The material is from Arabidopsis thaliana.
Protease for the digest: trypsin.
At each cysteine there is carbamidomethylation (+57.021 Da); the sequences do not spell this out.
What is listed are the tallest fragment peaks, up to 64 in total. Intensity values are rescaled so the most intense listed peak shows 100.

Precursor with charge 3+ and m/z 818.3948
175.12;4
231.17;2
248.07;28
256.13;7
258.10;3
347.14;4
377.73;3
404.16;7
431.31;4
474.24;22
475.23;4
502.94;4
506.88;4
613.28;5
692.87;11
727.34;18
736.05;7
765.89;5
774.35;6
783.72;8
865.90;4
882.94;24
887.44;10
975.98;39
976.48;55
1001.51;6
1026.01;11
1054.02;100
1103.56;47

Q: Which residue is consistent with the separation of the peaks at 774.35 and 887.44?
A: The gap comes to 113.09. The residue that fits is leucine or isoleucine (L/I), residue mass 113.08.

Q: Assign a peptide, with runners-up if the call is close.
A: SCVGVWQHDRVEIIANDQGNR
Certainty: 99%

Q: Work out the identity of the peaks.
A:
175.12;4 [y1]
231.17;2 [?]
248.07;28 [b2]
256.13;7 [?]
258.10;3 [?]
347.14;4 [b3]
377.73;3 [?]
404.16;7 [b4]
431.31;4 [?]
474.24;22 [y4]
475.23;4 [?]
502.94;4 [?]
506.88;4 [?]
613.28;5 [b10²⁺]
692.87;11 [y12²⁺]
727.34;18 [b12²⁺]
736.05;7 [y19³⁺]
765.89;5 [?]
774.35;6 [y7]
783.72;8 [?]
865.90;4 [?]
882.94;24 [y15²⁺]
887.44;10 [y8]
975.98;39 [y16²⁺]
976.48;55 [y16²⁺ 13C]
1001.51;6 [?]
1026.01;11 [?]
1054.02;100 [y18²⁺]
1103.56;47 [y19²⁺]